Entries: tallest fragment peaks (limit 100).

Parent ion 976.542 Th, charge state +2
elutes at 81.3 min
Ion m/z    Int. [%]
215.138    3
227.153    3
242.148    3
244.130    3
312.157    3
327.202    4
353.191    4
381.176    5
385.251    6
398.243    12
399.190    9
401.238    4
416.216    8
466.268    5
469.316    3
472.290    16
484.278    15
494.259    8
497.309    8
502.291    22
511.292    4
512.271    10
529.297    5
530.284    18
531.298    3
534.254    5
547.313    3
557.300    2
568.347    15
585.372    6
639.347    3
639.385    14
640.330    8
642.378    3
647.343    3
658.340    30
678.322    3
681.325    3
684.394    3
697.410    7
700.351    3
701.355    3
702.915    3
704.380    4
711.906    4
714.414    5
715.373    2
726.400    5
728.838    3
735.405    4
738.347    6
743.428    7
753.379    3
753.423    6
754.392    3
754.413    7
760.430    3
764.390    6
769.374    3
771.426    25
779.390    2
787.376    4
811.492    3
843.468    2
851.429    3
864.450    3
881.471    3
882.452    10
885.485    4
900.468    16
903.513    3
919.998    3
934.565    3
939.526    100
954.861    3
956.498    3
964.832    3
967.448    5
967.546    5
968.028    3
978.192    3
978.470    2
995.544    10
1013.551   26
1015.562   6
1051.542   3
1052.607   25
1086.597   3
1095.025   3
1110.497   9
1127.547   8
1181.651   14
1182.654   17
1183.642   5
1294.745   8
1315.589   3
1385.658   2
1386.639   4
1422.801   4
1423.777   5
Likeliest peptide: LDS[+27.9949]SVKLEIPQELSPIR
Reliability: 0.30
Other contenders: LDSS[+27.9949]VKLEIPQELSPIR - 0.30; [+27.9949]-LDSSVKLEIPQELSPIR - 0.20; LDSSVK[+27.9949]LEIPQELSPIR - 0.10
Precursor neutral mass: 1951.069 Da
Peak annotations for the leading candidate: 472.290 -> y4; 568.347 -> y5-NH3; 585.372 -> y5; 640.330 -> b6-H2O; 658.340 -> b6; 702.915 -> y12-H2O^2; 714.414 -> y6; 743.428 -> a7; 754.392 -> b7-NH3; 771.426 -> b7; 882.452 -> b8-H2O; 900.468 -> b8; 919.998 -> y16^2; 939.526 -> y8; 968.028 -> parent-NH3^2; 995.544 -> b9-H2O; 1013.551 -> b9; 1052.607 -> y9; 1181.651 -> y10; 1182.654 -> y10 isotope; 1294.745 -> y11

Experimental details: Sample species: Adineta vaga. Sample details: material: whole animal soluble protein extract. Cleaved with trypsin. Measurements were performed with timsTOF Pro as the instrument.